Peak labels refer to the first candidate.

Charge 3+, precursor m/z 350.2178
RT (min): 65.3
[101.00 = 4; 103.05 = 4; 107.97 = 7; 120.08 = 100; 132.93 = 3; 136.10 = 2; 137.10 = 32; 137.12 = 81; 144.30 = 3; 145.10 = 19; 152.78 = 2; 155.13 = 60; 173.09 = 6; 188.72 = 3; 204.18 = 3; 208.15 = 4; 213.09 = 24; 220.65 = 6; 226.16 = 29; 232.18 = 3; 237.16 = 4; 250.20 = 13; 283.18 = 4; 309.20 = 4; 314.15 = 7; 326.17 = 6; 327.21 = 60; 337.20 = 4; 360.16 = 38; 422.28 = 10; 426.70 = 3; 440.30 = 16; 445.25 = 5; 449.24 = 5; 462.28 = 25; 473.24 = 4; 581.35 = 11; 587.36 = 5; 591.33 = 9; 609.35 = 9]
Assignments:
ion	m/z
y1	155.13
y2	226.16
y3	327.21
y4	440.30
y4++	220.65
y5	587.36
b2	250.20
b4	462.28
b5	609.35
y1-H2O	137.12
y2-H2O	208.15
y3-H2O	309.20
y4-H2O	422.28
b4-NH3	445.25
a5	581.35
internal-TA-CO	145.10
internal-TA	173.09
internal-PD	213.09
internal-LPD	326.17
internal-PDF	360.16
internal-LPDF	473.24
imm F	120.08
Likeliest peptide: K[+8.0142]LPDFLTAK[+8.0142] - very high
Mods: a heavy SILAC label on K1 and a heavy SILAC label on K9 | Error: +1.6 ppm | Intensity explained: 84% | Bonds covered: 6 of 8 | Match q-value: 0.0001 | Protein match: Apoptosis inhibitor 5 (API5, Q9BZZ5) | Observed mass: 1047.632 Da

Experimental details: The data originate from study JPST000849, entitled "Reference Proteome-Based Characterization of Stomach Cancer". The sample analysed here came from Homo sapiens. Recorded for this sample: strain: SNU-1; material: cells; health: stomach cancer; fraction: fraction 7. The enzyme used for digestion was trypsin. Mass spectrometer: Q Exactive. Fragmentation method: HCD.